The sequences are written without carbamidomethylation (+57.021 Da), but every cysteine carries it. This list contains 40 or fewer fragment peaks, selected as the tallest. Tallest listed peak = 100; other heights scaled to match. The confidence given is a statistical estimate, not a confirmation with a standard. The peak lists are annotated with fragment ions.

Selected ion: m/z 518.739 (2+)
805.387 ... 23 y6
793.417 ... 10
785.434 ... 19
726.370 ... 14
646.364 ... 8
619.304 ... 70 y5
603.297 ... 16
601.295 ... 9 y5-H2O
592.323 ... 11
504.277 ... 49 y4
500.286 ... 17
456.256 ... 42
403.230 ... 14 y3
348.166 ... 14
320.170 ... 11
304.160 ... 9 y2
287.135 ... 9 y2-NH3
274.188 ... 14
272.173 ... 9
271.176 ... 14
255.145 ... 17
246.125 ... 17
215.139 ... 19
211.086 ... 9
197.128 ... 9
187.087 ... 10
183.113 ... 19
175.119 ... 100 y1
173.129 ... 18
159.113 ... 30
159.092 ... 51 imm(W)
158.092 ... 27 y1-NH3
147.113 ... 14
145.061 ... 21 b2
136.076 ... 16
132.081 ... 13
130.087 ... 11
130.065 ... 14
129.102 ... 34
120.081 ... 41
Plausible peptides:
1. SGSWDTVER, confident
Modifications: none; Share of listed intensity explained: 44%; Backbone bonds with an ion: 7 of 8; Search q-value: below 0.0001; Protein match: Nickel/di-oligopepetide ABC transporter, substrate-binding protein (yntA, B4EXB5); Precursor neutral mass: 1035.463 Da

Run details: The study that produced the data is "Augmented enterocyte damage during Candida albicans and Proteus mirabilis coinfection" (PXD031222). Organisms in this study: Candida albicans and Proteus mirabilis HI4320. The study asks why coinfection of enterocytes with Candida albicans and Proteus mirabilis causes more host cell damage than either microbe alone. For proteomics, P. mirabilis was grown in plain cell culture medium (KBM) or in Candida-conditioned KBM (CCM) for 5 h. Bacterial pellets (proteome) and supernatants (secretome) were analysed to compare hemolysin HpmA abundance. The peptides result from digestion with trypsin. The experiment used Q Exactive HF as its mass spectrometer.